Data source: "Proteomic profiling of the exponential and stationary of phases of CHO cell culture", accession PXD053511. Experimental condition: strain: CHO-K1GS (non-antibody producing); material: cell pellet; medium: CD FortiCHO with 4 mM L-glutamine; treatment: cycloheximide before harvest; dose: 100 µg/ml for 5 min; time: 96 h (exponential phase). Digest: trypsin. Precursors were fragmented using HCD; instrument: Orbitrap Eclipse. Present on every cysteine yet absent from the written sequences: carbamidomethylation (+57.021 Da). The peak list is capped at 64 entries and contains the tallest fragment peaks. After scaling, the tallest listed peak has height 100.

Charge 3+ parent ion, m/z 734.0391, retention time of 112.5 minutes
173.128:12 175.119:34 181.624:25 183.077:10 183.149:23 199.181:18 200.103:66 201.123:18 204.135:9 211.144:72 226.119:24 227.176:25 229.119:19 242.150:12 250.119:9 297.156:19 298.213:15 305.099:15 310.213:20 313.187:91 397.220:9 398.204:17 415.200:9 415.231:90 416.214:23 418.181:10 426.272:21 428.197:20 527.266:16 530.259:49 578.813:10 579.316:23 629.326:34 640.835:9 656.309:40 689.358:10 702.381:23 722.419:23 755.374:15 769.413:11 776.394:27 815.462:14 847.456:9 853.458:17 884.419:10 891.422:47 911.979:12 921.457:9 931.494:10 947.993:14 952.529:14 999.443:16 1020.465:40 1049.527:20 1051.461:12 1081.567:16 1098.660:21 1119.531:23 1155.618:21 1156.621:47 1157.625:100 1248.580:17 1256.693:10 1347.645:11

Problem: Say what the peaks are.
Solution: {"204.135": "y2", "415.231": "y4", "530.259": "y5", "629.326": "y6", "776.394": "y7", "891.422": "y8", "1020.465": "y9", "1119.531": "y10", "1248.580": "y11", "1347.645": "y12", "200.103": "b2", "313.187": "b3", "426.272": "b4", "722.419": "b7", "853.458": "b8", "952.529": "b9", "1081.567": "b10", "397.220": "y4-H2O", "398.204": "y4-NH3", "183.077": "b2-NH3", "183.149": "internal LP-CO", "199.181": "internal LL-CO", "201.123": "internal VE-CO", "211.144": "internal LP", "226.119": "internal PQ", "227.176": "internal LL", "229.119": "internal VE", "242.150": "internal QL", "297.156": "internal PQA", "428.197": "internal PQAM", "527.266": "internal PQAMV", "656.309": "internal PQAMVE"}

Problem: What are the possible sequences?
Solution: AQLLPQAMVEVEDFVDPNGK (confident, 99%)

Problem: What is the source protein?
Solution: Golgi-specific brefeldin A-resistance guanine nucleotide exchange factor 1 (GBF1, Q9R1D7), residues 1038 to 1057; number of other genes with the same peptide: 2.

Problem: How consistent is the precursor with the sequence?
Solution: The error is +3.3 ppm relative to the theoretical m/z of 734.0367.

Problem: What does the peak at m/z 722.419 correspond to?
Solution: m/z 722.419 is assigned as b7, that is, the first 7 residues (AQLLPQA), charge 1+.

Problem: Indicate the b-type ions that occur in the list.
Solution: b2, b3, b4, b7, b8, b9 and b10.